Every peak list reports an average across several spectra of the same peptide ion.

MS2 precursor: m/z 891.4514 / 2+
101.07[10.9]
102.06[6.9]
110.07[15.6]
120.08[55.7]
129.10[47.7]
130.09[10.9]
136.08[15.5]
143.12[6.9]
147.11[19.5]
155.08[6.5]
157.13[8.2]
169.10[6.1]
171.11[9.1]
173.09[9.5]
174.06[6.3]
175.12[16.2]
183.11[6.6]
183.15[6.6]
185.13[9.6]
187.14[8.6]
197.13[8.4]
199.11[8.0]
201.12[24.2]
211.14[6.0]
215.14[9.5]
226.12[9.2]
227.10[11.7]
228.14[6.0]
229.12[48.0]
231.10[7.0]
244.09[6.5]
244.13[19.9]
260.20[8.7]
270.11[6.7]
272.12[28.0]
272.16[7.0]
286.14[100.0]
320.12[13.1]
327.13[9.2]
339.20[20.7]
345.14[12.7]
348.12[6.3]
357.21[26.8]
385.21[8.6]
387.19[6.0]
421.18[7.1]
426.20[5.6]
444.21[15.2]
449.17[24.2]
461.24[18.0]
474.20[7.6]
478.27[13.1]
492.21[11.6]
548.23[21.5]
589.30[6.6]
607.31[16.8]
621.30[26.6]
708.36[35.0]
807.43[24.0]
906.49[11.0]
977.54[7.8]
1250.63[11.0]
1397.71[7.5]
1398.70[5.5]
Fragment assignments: y1 +K 147.11, y2 +L 260.20, y3 +W(+31.99) 478.27, y4 +E 607.31, y5 +T 708.36, y6 +V 807.43, y7 +V 906.49, y8 +A 977.54, y11 +GDT 1250.63, b2 +ID 229.12, b3 +G 286.14, b4 +V 385.21, b6 +FG 589.30, y1-H2O 129.10, y1-NH3 130.09, y3-NH3 461.24, a2 201.12, a4 357.21, AV-CO internal 143.12, TA-H2O internal 155.08, AV internal 171.11, TA internal 173.09, TE internal 231.10, DGV internal 272.12, TAV internal 272.16, FGD internal 320.12, GDTA internal 345.14, EW(+31.99) internal 348.12, DTAV internal 387.19, FGDT internal 421.18, TEW(+31.99) internal 449.17, VTEW(+31.99) internal 548.23, immonium E 102.06, immonium F 120.08
Proposed peptides:
1. IDGVFGDTAVVTEW(+31.99)LK, probability 99%
Chemical formula: C81H124N18O27
Theoretical neutral mass: 1780.8883 Da
Backbone bonds with an ion: 13 of 15
Protein: Putative ABC transporter arginine-binding protein 2 (artI, P30859)
Residues whose order the peaks leave open: I1-D2, D7-T8

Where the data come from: The sample was taken from Escherichia coli. Fragmentation was done with HCD.